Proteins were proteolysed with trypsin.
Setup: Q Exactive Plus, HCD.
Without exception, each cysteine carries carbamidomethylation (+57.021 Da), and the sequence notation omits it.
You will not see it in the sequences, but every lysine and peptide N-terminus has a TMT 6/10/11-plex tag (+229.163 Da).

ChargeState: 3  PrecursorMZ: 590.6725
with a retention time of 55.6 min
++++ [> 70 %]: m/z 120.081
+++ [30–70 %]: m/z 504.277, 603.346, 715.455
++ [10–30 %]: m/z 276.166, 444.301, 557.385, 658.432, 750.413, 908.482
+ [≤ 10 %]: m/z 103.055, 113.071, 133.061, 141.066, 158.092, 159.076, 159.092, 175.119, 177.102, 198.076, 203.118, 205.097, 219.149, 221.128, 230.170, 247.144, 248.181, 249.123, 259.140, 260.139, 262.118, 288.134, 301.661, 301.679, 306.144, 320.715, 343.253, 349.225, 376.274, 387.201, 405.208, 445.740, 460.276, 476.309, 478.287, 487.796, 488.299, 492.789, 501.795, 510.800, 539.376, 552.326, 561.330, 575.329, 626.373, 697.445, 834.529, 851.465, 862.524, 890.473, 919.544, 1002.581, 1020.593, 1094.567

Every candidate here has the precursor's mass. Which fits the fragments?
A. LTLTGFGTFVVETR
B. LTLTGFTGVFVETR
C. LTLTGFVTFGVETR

Pick A, LTLTGFGTFVVETR.

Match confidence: 99%
Peak identities:
* 120.08 = imm F
* 141.07 = internal TG-H2O
* 158.09 = y1-NH3
* 159.08 = internal TG
* 175.12 = y1
* 177.10 = internal GF-CO
* 205.10 = internal GF
* 219.15 = internal FV-CO
* 221.13 = internal TF-CO
* 230.17 = whole tag
* 247.14 = internal FV
* 249.12 = internal TF
* 259.14 = y2-NH3
* 262.12 = internal GFG
* 276.17 = y2
* 288.13 = internal TGF-H2O
* 306.14 = internal TGF
* 343.25 = b1
* 387.20 = y3-H2O
* 405.21 = y3
* 444.30 = b2
* 445.74 = y8-H2O²⁺
* 504.28 = y4
* 539.38 = b3-H2O
* 557.39 = b3
* 603.35 = y5
* 658.43 = b4
* 697.45 = b5-H2O
* 715.46 = b5
* 750.41 = y6
* 834.53 = a6
* 851.47 = y7
* 862.52 = b6
* 890.47 = y8-H2O
* 908.48 = y8
* 919.54 = b7
* 1002.58 = b8-H2O
* 1020.59 = b8
* 1094.57 = y10-H2O